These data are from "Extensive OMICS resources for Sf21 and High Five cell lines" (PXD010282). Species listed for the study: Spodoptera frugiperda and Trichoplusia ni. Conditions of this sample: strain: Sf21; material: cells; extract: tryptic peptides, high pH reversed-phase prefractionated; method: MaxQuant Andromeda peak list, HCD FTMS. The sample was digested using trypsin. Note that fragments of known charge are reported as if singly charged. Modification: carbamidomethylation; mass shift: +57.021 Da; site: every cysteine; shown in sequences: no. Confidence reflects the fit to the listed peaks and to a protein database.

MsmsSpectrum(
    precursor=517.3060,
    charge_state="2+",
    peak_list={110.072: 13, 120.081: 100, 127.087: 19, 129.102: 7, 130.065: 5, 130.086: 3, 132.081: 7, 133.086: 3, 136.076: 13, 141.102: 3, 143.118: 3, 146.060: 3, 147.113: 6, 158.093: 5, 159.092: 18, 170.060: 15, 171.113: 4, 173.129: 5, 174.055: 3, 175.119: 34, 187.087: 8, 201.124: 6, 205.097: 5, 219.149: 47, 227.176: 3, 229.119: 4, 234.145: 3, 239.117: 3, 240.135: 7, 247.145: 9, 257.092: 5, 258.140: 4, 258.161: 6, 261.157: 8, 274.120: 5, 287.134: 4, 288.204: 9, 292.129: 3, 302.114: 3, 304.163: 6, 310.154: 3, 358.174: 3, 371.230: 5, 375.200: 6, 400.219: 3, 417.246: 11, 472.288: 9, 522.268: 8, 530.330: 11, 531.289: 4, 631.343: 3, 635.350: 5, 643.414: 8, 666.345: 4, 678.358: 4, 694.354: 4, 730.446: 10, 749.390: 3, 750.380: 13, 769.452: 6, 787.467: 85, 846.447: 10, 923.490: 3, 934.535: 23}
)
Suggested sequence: VFGSLLLER - confident, 99%
Mods: none
Calculated monoisotopic mass: 1032.5968 Da
Backbone bonds with an ion: 8 of 8
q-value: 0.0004
Precursor neutral mass: 1032.597 Da
Stretches of unproven order: none
Interpreted peaks: Imm-F 120.081, y7+ 787.467, a2+ 219.149, y1+ 175.119, y8+ 934.535, y4+ 530.330, y3+ 417.246, b7+ 730.446, b2+ 247.145, y5+ 643.414, int SL 201.124, y7-H2O+ 769.452, b3+ 304.163, int FG 205.097, int GSLL 371.230, int FGS-H2O 274.120, y1-NH3+ 158.093, int SL-CO 173.129, y2-NH3+ 287.134, y3-NH3+ 400.219, int FGS 292.129, int LL 227.176